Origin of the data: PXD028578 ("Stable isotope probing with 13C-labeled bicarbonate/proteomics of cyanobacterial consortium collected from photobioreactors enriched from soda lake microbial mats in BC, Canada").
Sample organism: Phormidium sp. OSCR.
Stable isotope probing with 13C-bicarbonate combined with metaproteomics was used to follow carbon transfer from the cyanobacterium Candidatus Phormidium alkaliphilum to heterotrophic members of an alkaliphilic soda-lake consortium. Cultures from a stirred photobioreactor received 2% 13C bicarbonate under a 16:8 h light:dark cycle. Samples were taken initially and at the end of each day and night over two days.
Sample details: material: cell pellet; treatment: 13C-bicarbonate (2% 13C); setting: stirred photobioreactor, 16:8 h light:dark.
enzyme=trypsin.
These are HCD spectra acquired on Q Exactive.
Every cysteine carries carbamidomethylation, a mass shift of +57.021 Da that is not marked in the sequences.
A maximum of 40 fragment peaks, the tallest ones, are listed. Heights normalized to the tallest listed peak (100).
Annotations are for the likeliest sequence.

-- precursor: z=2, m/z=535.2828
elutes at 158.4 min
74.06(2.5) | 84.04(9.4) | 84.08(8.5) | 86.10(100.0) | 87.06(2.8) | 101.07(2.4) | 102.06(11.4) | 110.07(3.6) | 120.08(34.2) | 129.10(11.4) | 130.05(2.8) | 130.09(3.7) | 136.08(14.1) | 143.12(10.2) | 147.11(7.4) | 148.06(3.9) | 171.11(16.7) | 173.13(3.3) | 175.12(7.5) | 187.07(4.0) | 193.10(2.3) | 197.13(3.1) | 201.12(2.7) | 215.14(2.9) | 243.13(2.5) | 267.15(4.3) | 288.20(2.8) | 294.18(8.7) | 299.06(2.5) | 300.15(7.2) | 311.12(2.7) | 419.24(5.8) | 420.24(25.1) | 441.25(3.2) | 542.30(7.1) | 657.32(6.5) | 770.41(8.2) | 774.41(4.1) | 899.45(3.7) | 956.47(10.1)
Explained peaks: 86.10 Imm-L/I, 120.08 Imm-F, 171.11 b2, 102.06 Imm-E, 129.10 y1-18, 143.12 a2, 956.47 y8, 84.04 Imm-E-18, 294.18 y2, 84.08 Imm-K-17, 770.41 y6, 147.11 y1, 300.15 b3, 542.30 y4, 657.32 y5, 187.07 internal-GE, 899.45 y7, 130.09 y1-17, 441.25 y3, 215.14 internal-EL-28, 243.13 internal-EL, 74.06 Imm-T
Proposed peptide: LGELDTFFK
Assignment confidence: firm
PTMs: none | Chemical formula: C51H76N10O15 | Precursor error: +1.8 ppm | Bonds covered: 8 of 8 | Measured neutral mass: 1068.551 Da